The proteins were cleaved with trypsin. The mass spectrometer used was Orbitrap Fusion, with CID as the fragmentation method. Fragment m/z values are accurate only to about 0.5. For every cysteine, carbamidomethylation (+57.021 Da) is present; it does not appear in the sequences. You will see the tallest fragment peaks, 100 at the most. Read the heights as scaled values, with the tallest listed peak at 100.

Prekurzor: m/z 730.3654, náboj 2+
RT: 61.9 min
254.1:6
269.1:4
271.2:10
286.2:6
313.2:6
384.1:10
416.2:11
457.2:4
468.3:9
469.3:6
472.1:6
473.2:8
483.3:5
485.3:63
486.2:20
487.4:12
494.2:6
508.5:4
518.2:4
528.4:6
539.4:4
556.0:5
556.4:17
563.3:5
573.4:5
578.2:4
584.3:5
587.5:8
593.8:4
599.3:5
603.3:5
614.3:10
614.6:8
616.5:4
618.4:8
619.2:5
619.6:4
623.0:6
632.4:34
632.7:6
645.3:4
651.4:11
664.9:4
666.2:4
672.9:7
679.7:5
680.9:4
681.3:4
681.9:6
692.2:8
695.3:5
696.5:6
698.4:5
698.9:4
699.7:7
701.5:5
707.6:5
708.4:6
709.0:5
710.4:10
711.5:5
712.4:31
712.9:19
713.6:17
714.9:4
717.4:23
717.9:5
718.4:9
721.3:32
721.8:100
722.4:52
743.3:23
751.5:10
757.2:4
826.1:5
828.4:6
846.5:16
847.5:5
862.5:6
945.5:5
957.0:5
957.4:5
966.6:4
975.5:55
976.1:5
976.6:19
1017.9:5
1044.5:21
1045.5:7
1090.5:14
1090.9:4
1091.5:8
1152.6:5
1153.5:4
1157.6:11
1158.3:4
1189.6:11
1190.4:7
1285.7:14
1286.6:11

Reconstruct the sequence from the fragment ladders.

With a charge of 2+, the precursor at m/z 730.3654 amounts to 1458.716 Da as a neutral molecule.

y ladder, read from the C-terminal end, beginning with water plus a proton (19.018):
y(n) 416.2: +397.2 = an unread stretch
y(n) 487.4: +71.2 = A
y(n) 618.4: +131.0 = M
y(n) 717.4: +99.0 = V
y(n) 846.5: +129.1 = E
y(n) 975.5: +129.0 = E
y(n) 1090.5: +115.0 = D
y(n) 1189.6: +99.1 = V
Whole peptide (MH+) minus the last y ion: 270.1 = a gap that fits N + R (order open)

Here is the b series, read from the N-terminus and starting from a proton (1.007):
b2 271.2: +270.2 = a gap that fits N + R (order open)
b4 485.3: +214.1 = a gap that fits D + V, or L/I + T (order open)
b5 614.3: +129.0 = E
b6 743.3: +129.0 = E
b(n) 1044.5: +301.2 = a gap that fits D + W (order open)
b(n) 1157.6: +113.1 = L/I
b(n) 1285.7: +128.1 = K/Q
The last b ion falls 156.0 short of MH+ minus water, which corresponds to R

Result: {270.2}VDEEVMAL(K/Q)R, incomplete where a mass is shown. Mass does not tell L from I, so L stands for either.

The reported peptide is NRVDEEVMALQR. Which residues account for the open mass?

NR weighs 270.144, for the gap of 270.2.
The peptide's calculated mass is 1458.725 Da.

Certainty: near certain
Peak assignments: 254.1 = b2-NH3 | 271.2 = b2 | 286.2 = y2-NH3 | 416.2 = y3 | 457.2 = a4 | 468.3 = b4-NH3 | 485.3 = b4 | 486.2 = b4 13C | 487.4 = y4 | 614.3 = b5 | 618.4 = y5 | 717.4 = y6 | 721.8 = precursor-H2O++ | 743.3 = b6 | 828.4 = y7-H2O | 846.5 = y7 | 847.5 = y7 13C | 975.5 = y8 | 1044.5 = b9 | 1045.5 = b9 13C | 1090.5 = y9 | 1157.6 = b10 | 1189.6 = y10 | 1285.7 = b11 | 1286.6 = b11 13C